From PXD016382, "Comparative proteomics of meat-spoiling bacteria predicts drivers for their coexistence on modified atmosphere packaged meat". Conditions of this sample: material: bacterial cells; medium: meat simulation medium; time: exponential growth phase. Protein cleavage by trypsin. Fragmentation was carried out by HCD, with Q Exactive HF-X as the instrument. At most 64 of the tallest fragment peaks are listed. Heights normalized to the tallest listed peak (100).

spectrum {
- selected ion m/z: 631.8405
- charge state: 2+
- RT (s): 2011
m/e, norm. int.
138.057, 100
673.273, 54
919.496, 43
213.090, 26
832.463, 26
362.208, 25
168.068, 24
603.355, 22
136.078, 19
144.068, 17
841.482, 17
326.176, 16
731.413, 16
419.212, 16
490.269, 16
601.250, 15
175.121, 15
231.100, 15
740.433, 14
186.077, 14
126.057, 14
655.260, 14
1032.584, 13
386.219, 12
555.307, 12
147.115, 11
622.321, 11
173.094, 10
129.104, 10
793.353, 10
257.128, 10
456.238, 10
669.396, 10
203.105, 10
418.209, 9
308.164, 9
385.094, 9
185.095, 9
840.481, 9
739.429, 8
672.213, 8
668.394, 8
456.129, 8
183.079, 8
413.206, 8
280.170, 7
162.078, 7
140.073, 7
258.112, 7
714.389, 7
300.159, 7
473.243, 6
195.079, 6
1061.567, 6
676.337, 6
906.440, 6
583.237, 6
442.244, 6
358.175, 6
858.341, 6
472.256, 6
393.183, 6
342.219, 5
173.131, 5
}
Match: ETLSTQLQSQK [secure]
PTMs: none; Formula: C52H91N15O21; Error: +11.9 ppm; Matched intensity: 31%; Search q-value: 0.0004; Measured neutral mass: 1261.666 Da; Residues whose order the peaks leave open: E1-T2, S9-Q10
Assigned peaks:
y8 919.496
b2-H2O 213.090
y7 832.463
y3 362.208
y5 603.355
b3-H2O 326.176
y6 731.413
y4 490.269
b2 231.100
y9 1032.584
y1 147.115
y1-H2O 129.104
a2 203.105
b4-H2O 413.206
y6-NH3 714.389
y4-NH3 473.243
y4-H2O 472.256